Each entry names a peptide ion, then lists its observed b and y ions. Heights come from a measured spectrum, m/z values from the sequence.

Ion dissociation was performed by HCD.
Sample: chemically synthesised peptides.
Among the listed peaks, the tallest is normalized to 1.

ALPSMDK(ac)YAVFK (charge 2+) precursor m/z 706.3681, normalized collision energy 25
185.128:0.020 (b2)
294.181:0.020 (y2)
614.308:1.000 (y10^2)
670.850:0.010 (y11^2)
797.456:0.010 (y6)
912.483:0.020 (y7)
1043.523:0.020 (y8)
1130.555:0.020 (y9)
1227.608:0.070 (y10)

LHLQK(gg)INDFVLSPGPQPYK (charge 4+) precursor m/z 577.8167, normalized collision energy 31
147.113:0.150 (y1)
251.150:0.240 (b2)
310.176:0.050 (y2)
316.674:0.190 (y5^2)
345.184:0.030 (y6^2)
364.234:0.110 (b3)
393.711:1.000 (y7^2)
407.229:0.400 (y3)
424.261:0.030 (b6^2)
437.227:0.120 (y8^2)
492.293:0.160 (b4)
538.796:0.080 (b8^2)
606.325:0.050 (y15^3)
612.330:0.310 (b9^2)
632.340:0.310 (y5)
661.864:0.330 (b10^2)
689.362:0.490 (y6)
718.406:0.100 (b11^2)
734.431:0.080 (b5)
761.922:0.080 (b12^2)
786.414:0.910 (y7)
847.515:0.080 (b6)
873.446:0.200 (y8)
961.558:0.030 (b7)
986.531:0.080 (y9)

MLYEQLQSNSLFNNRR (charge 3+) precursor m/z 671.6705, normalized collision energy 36
175.119:0.190 (y1)
245.132:0.240 (b2)
510.770:0.020 (y8^2)
554.286:0.140 (y9^2)
618.316:0.190 (y10^2)
674.858:0.310 (y11^2)
738.887:0.380 (y12^2)
803.408:0.540 (y13^2)
884.940:1.000 (y14^2)
941.482:0.200 (y15^2)

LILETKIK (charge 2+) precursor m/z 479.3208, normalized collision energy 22
147.113:0.060 (y1)
227.175:0.830 (b2)
260.197:0.030 (y2)
340.259:0.070 (b3)
366.237:0.290 (y6^2)
388.292:0.020 (y3)
422.779:0.140 (y7^2)
469.302:0.030 (b4)
489.340:0.100 (y4)
618.382:0.180 (y5)
698.445:0.010 (b6)
731.466:1.000 (y6)
811.529:0.030 (b7)
844.550:0.050 (y7)

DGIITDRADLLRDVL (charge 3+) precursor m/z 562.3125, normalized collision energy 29
173.056:0.020 (b2)
286.140:0.120 (b3)
535.819:0.030 (y9^2)
593.333:0.060 (y10^2)
615.382:0.010 (y5)
643.857:0.510 (y11^2)
700.399:1.000 (y12^2)
727.884:0.010 (b13^2)
728.466:0.020 (y6)
756.941:0.040 (y13^2)
777.418:0.010 (b14^2)
785.452:0.010 (y14^2)

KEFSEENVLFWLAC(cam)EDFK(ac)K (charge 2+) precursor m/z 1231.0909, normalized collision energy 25
317.218:0.120 (y2)
405.213:0.110 (b3)
464.287:0.430 (y3)
579.314:0.170 (y4)
621.288:0.100 (b5)
708.356:0.170 (y5)
750.330:0.160 (b6)
868.387:0.460 (y6)
939.424:0.960 (y7)
963.442:0.920 (b8)
1052.508:0.910 (y8)
1076.526:0.950 (b9)
1158.038:0.270 (b18^2)
1223.594:0.930 (b10)
1238.587:1.000 (y9)
1385.656:0.980 (y10)
1409.674:0.480 (b11)
1498.740:0.890 (y11)
1522.758:0.430 (b12)
1593.795:0.140 (b13)
1711.851:0.160 (y13)
1840.894:0.130 (y14)

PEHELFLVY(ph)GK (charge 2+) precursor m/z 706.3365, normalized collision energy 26
147.113:0.050 (y1)
204.134:0.110 (y2)
227.103:0.070 (b2)
364.162:0.140 (b3)
447.164:0.400 (y3)
493.204:0.180 (b4)
546.232:0.240 (y4)
593.289:1.000 (y9^2)
604.773:0.010 (b9^2)
606.288:0.200 (b5)
657.810:0.110 (y10^2)
659.316:0.210 (y5)
753.357:0.200 (b6)
806.385:0.300 (y6)
866.441:0.210 (b7)
919.469:0.260 (y7)
965.509:0.210 (b8)
1048.511:0.140 (y8)
1185.570:0.130 (y9)
1208.539:0.090 (b9)
1265.560:0.030 (b10)

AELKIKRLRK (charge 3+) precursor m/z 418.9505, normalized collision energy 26
201.087:0.190 (b2)
407.293:0.155 (y6^2)
471.340:0.259 (y7^2)
527.882:1.000 (y8^2)
592.404:0.241 (y9^2)